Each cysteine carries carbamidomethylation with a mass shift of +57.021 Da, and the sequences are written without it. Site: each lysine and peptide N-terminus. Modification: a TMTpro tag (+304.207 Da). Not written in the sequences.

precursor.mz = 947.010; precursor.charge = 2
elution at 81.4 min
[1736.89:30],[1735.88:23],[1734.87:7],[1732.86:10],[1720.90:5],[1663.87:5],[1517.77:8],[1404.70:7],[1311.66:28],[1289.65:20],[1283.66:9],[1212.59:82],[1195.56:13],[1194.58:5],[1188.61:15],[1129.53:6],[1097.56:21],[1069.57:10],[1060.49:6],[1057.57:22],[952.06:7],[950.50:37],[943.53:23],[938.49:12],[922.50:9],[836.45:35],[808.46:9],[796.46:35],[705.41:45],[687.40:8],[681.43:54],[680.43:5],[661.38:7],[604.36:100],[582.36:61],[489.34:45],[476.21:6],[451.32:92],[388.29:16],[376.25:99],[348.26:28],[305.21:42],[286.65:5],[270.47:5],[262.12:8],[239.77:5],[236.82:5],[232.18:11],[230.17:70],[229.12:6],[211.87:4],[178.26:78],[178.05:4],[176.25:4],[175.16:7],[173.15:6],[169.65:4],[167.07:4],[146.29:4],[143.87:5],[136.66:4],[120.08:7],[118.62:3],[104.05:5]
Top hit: ALDTMNFDVMK (high)
Modifications: only the fixed ones | Chemical formula: C71[13C]14H139N15[15N]4O24S2 | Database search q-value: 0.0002 | Measured neutral mass: 1892.005 Da
Peak annotations: 604.36: b3+; 376.25: b1+; 451.32: y1+; 1212.59: b8+; 582.36: y2+; 681.43: y3+; 705.41: b4+; 489.34: b2+; 305.21: tag ion; 950.50: b6+; 836.45: b5+; 796.46: y4+; 348.26: a1+; 1311.66: b9+; 943.53: y5+; 1057.57: y6+; 1097.56: b7+; 1289.65: y8+; 1188.61: y7+; 1195.56: b8-NH3+; 938.49: prec-NH3++; 1069.57: a7+; 808.46: a5+; 922.50: a6+; 1283.66: a9+; 687.40: b4-H2O+; 1517.77: y10+; 262.12: internal NF; 120.08: Imm-F; 476.21: internal NFDV; 229.12: internal LD; 1194.58: b8-H2O+; 104.05: Imm-M

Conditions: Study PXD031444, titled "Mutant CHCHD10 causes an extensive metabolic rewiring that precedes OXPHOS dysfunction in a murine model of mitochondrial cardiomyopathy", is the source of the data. Sample: Mus musculus. Recorded for this sample: material: heart. The protease used was trypsin. The mass spectrometer used was Orbitrap Fusion Lumos, with HCD as the fragmentation method.